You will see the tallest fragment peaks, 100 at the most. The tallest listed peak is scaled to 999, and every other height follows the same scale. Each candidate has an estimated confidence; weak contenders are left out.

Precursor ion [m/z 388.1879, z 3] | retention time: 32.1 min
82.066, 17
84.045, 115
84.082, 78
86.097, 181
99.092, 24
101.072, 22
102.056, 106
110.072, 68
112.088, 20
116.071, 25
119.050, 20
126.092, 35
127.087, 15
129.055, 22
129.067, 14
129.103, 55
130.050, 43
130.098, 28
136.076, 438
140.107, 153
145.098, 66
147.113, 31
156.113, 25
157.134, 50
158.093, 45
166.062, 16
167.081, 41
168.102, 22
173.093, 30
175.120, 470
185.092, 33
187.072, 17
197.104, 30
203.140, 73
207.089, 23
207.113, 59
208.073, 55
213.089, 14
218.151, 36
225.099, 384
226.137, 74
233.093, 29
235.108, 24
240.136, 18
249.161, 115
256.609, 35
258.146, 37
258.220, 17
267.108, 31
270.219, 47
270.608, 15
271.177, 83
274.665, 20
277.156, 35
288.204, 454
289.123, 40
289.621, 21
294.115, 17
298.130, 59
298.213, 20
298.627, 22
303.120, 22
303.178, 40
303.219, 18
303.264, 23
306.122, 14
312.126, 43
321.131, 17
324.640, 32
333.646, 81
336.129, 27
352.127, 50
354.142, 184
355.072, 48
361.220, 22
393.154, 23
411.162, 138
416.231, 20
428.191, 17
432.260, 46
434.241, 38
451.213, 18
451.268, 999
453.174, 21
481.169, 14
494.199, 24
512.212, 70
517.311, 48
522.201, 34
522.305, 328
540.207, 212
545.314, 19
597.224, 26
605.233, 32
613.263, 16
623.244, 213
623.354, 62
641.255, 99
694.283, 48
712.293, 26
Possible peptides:
1) SHEGETAYIR: firm, 99%
Modified residues: none; Formula: C49H75N15O18; Calculated monoisotopic mass: 1161.5415 Da; Precursor mass error: +0.4 ppm; Share of listed intensity explained: 74%; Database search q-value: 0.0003; Source protein: Serine/arginine-rich splicing factor 1 (SRSF1, Q07955); Position in protein: 182-191; Neutral mass: 1161.542 Da
Peak identities:
| m/z | ion |
|---|---|
| 175.12 | y1 +R |
| 288.20 | y2 +I |
| 451.27 | y3 +Y |
| 226.14 | y3 2+ |
| 522.31 | y4 +A |
| 623.35 | y5 +T |
| 225.10 | b2 +SH |
| 354.14 | b3 +E |
| 411.16 | b4 +G |
| 540.21 | b5 +E |
| 270.61 | b5 2+ |
| 641.26 | b6 +T |
| 321.13 | b6 2+ |
| 712.29 | b7 +A |
| 158.09 | y1-NH3 |
| 271.18 | y2-NH3 |
| 434.24 | y3-NH3 |
| 303.18 | y5-H2O 2+ |
| 207.09 | b2-H2O |
| 336.13 | b3-H2O |
| 393.15 | b4-H2O |
| 522.20 | b5-H2O |
| 623.24 | b6-H2O |
| 312.13 | b6-H2O 2+ |
| 694.28 | b7-H2O |
| 197.10 | a2 |
| 512.21 | a5 |
| 613.26 | a6 |
| 145.10 | int TA-CO |
| 173.09 | int TA |
| 187.07 | int EG |
| 207.11 | int AY-CO |
| 235.11 | int AY |
| 249.16 | int YI-CO |
| 267.11 | int HE |
| 277.16 | int YI |
| 453.17 | int HEGE |
| 84.05 | imm(E-H2O) |
| 86.10 | imm(L/I) |
| 102.06 | imm(E) |
| 110.07 | imm(H) |
| 112.09 | imm(R-NH3) |
| 136.08 | imm(Y) |

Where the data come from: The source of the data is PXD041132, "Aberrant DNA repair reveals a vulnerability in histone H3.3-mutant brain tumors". The specimen is from Homo sapiens. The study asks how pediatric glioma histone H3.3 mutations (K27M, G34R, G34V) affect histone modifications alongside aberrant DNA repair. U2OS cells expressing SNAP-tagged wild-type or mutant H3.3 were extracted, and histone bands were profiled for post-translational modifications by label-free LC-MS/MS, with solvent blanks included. Sample conditions: strain: U2OS; material: cells (histone gel bands from total extract). Digestion enzyme: trypsin. Measured on Q Exactive HF (HCD).